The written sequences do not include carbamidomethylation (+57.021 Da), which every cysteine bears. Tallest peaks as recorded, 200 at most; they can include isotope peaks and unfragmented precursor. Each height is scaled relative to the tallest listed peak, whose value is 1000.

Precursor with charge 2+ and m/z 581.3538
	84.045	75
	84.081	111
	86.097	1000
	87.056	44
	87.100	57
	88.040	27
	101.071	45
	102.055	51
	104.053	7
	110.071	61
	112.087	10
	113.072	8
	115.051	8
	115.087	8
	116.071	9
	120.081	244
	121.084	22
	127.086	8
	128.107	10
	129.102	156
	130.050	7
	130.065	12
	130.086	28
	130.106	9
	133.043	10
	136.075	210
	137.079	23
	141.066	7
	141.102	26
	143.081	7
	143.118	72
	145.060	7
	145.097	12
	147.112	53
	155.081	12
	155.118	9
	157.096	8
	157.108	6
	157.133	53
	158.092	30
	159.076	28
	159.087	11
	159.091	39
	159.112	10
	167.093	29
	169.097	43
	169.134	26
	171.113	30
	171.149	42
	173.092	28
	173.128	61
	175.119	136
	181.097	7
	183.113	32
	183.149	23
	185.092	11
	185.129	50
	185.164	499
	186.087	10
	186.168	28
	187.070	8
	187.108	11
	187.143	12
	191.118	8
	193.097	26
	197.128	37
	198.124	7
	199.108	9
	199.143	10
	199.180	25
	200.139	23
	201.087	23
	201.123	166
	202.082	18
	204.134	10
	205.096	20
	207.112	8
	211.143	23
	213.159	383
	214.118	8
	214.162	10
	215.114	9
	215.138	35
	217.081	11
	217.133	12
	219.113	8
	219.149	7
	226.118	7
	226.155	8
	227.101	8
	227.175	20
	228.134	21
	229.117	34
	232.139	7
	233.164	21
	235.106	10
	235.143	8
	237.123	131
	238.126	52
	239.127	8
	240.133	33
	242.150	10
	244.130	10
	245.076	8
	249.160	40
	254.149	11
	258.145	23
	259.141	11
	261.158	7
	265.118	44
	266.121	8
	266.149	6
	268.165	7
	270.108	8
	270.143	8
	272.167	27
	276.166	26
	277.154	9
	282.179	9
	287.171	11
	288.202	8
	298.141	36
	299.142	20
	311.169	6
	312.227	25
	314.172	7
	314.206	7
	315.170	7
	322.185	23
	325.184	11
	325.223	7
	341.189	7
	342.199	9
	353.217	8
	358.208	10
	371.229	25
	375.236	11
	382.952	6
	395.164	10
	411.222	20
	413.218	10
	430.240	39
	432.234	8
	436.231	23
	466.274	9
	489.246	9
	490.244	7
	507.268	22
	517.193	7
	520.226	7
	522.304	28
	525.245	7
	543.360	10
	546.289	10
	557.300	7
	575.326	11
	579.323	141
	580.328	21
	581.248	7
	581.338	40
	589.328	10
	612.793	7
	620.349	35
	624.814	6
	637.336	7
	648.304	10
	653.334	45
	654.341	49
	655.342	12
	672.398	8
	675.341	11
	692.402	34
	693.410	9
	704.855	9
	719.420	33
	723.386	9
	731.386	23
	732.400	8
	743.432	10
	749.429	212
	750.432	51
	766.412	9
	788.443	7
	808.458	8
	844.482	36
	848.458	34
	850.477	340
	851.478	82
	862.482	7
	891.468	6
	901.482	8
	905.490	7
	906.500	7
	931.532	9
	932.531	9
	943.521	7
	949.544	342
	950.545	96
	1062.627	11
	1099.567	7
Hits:
1. VIVTGLGFVTR (prob. 0.99)
Molecular formula: C54H92N14O14
Intensity explained: 58%
Cleavages seen: 10 of 10
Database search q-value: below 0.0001
Precursor neutral mass: 1160.693 Da
Residues whose order the peaks leave open: none
Assignments: 86.097 (immonium L/I), 87.100 (immonium L/I isotope), 112.087 (immonium R-NH3), 120.081 (immonium F), 121.084 (immonium F isotope), 141.066 (internal TG-H2O), 143.118 (internal GL-CO), 157.108 (y1-H2O), 158.092 (y1-NH3), 159.076 (internal TG), 171.113 (internal GL), 173.128 (internal VT-CO), 175.119 (y1), 183.113 (internal VT-H2O), 185.164 (a2), 186.168 (a2 isotope), 201.123 (internal VT), 205.096 (internal GF), 213.159 (b2), 214.162 (b2 isotope), 228.134 (internal GLG), 240.133 (internal VTG-H2O), 258.145 (internal VTG), 259.141 (y2-NH3), 276.166 (y2), 312.227 (b3), 314.206 (internal IVT), 358.208 (y3-NH3), 371.229 (internal IVTG), 375.236 (y3), 466.274 (y9-H2O++), 522.304 (y4), 579.323 (y5), 580.328 (y5 isotope), 692.402 (y6), 693.410 (y6 isotope), 732.400 (y7-NH3), 749.429 (y7), 750.432 (y7 isotope), 850.477 (y8), 851.478 (y8 isotope), 931.532 (y9-H2O), 932.531 (y9-H2O isotope), 949.544 (y9), 950.545 (y9 isotope), 1062.627 (y10)

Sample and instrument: Species sampled: Phaeodactylum tricornutum. The sample: material: cells. Digestion: trypsin. For these measurements the instrument was Q Exactive Plus.